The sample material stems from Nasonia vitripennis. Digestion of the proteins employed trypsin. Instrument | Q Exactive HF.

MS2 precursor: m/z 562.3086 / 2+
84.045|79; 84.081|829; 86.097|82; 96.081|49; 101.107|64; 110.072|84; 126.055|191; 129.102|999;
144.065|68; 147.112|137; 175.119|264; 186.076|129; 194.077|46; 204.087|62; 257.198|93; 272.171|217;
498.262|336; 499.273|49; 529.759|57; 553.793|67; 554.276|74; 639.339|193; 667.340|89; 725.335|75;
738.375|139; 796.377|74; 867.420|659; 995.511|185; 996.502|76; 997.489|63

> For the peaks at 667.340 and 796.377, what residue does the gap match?
gap=129.037; residue=glutamate (E); residue mass=129.043

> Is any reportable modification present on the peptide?
The answer is no.

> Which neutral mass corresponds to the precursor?
1122.603 Da, found by subtracting 1.00728 from the m/z and multiplying the difference by 2.

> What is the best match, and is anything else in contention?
{"KKAESIYER": 0.99}

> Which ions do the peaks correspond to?
175.119 -> y1, 667.340 -> y5, 796.377 -> y6, 867.420 -> y7, 995.511 -> y8, 498.262 -> y8(2+), 257.198 -> b2, 101.107 -> a1, 553.793 -> prec-NH3(2+), 84.045 -> Imm-E-H2O, 84.081 -> Imm-K-NH3, 86.097 -> Imm-L/I